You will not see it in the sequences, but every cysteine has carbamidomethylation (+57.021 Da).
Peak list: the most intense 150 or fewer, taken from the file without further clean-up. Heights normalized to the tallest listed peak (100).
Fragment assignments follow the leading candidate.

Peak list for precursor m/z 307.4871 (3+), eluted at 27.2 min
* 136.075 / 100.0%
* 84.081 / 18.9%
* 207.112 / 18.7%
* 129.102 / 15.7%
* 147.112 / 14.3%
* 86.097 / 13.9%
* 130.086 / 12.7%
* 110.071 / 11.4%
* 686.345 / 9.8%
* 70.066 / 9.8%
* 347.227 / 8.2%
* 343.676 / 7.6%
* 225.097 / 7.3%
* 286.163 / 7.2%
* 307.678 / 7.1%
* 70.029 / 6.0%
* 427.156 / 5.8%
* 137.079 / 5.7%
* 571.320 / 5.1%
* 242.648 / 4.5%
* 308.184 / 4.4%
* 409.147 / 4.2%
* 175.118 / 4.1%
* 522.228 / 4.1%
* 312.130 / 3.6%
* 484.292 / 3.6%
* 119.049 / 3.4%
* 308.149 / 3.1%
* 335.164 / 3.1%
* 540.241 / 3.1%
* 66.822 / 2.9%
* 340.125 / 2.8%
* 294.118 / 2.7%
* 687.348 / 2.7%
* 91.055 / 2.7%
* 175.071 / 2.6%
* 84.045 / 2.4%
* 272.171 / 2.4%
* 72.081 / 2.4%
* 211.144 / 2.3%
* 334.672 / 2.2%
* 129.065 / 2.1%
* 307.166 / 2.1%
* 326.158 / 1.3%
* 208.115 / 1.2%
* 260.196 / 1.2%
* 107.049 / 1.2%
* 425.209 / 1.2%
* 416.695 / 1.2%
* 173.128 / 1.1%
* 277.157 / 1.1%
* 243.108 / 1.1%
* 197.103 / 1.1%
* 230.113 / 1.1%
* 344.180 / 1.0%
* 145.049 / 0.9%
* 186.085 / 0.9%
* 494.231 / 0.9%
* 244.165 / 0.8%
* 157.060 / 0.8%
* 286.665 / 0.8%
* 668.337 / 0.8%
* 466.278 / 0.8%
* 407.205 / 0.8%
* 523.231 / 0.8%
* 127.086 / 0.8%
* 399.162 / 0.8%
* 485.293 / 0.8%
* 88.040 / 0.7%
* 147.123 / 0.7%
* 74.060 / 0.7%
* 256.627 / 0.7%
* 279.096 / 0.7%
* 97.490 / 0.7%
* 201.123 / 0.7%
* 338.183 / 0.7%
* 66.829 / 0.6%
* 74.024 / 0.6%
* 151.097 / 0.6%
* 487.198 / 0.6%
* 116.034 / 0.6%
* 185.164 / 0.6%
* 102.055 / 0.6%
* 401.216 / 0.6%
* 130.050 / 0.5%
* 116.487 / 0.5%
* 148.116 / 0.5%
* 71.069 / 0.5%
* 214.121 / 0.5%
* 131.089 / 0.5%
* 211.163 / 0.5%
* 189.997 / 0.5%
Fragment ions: y1++ 74.06, K-NH3 immonium 84.08, L/I immonium 86.10, D immonium 88.04, H immonium 110.07, y1-H2O+ 129.10, y1-NH3+ 130.09, y1-NH3+ isotope 131.09, Y immonium 136.08, Y immonium isotope 137.08, y1+ 147.11, y1+ isotope 148.12, SL-CO internal 173.13, SH-CO internal 197.10, SL internal 201.12, a2+ 207.11, a2+ isotope 208.12, SH internal 225.10, y4++ 242.65, y2+ 260.20, y5-H2O++ 277.16, YD internal 279.10, y5++ 286.16, y5++ isotope 286.67, SHS-H2O internal 294.12, SHS internal 312.13, y6-H2O++ 334.67, y6-NH3++ 335.16, HSL internal 338.18, DSH internal 340.13, y6++ 343.68, y6++ isotope 344.18, y3+ 347.23, y7-NH3++ 416.70, y7++ 425.21, DSHS internal 427.16, y4-H2O+ 466.28, y4+ 484.29, y4+ isotope 485.29, y5+ 571.32, y6-H2O+ 668.34, y6+ 686.35, y6+ isotope 687.35
First choice: AYDSHSLK (prob. 99%)
Elemental formula: C40H61N11O14; Calculated mass: 919.4399 Da; Error: -0.5 ppm; Explained intensity: 77%; Cleavages seen: 7 of 7; Observed mass: 919.439 Da; Order not fixed by the main ion series: none

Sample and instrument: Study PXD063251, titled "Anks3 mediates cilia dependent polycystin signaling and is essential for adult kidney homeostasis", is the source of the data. The sample was obtained from Mus musculus. Sample conditions: strain: Pkd1 flox/flox; Pax8rtTA; TetOCre; material: primary kidney cell culture; extract: anti-Anks3 immunoprecipitate, 75 kDa gel band. The protein sample was treated with trypsin for digestion. What were the spectra measured on? Q Exactive Plus.